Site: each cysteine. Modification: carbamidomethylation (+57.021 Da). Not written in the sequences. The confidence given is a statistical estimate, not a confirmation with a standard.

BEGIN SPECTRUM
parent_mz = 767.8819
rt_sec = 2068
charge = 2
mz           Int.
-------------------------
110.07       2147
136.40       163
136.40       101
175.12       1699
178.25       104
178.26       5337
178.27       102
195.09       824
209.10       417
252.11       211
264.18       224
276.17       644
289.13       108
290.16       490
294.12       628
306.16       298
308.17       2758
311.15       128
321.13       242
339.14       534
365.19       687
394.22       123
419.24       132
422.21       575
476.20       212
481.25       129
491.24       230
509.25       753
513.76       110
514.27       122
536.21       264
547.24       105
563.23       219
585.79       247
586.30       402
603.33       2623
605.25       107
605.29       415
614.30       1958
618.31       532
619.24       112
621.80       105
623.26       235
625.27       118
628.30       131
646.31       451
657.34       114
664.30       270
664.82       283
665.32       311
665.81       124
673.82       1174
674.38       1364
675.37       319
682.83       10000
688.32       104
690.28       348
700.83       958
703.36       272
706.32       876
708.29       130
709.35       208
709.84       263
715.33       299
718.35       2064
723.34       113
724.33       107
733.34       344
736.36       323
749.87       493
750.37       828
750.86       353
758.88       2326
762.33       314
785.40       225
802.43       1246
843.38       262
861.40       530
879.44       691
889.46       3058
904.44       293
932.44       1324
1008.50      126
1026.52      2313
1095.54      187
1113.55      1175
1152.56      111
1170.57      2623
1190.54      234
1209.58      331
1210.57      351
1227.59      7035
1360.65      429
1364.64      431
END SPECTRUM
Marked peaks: 175.12 is y1 | 306.16 is y2 | 419.24 is y3 | 603.33 is y5 | 802.43 is y7 | 889.46 is y8 | 1026.52 is y9 | 513.76 is y9++ | 1113.55 is y10 | 1170.57 is y11 | 585.79 is y11++ | 1227.59 is y12 | 614.30 is y12++ | 682.83 is y13++ | 718.35 is y14++ | 308.17 is b3 | 365.19 is b4 | 422.21 is b5 | 509.25 is b6 | 646.31 is b7 | 733.34 is b8 | 861.40 is b9 | 932.44 is b10 | 1360.65 is b14 | 289.13 is y2-NH3 | 586.30 is y5-NH3 | 657.34 is y6-NH3 | 785.40 is y7-NH3 | 1095.54 is y10-H2O | 1152.56 is y11-H2O | 1209.58 is y12-H2O | 1210.57 is y12-NH3 | 605.29 is y12-H2O++ | 673.82 is y13-H2O++ | 709.35 is y14-H2O++ | 290.16 is b3-H2O | 491.24 is b6-H2O | 628.30 is b7-H2O | 715.33 is b8-H2O | 843.38 is b9-H2O | 394.22 is a5 | 481.25 is a6 | 618.31 is a7 | 904.44 is a10 | 758.88 is prec-H2O++ | 195.09 is int. HG | 209.10 is int. AH | 252.11 is int. HGG | 339.14 is int. HGGS | 110.07 is imm H | 514.27 is y9++ isotope | 709.84 is y14-H2O++ isotope
Candidates:
* VAHGGSHSQAPSLMR [near certain, 99%]
Mods: none; Bond coverage: 13 of 14; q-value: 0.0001; Source protein: Galactosyltransferase protein (pssJ, Q2K5A4); Taxon: Rhizobium etli; Observed mass: 1533.749 Da

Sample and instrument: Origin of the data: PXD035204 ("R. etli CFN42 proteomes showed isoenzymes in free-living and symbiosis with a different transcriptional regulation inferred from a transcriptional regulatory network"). The sample under study is from Rhizobium etli CFN 42. Recorded for this sample: strain: CFN42; material: free-living cells; setting: free-living culture; time: 6 h growth; medium: minimal medium with ammonium chloride and succinate. Protein cleavage by trypsin. Note that the data were acquired on LTQ with HCD fragmentation.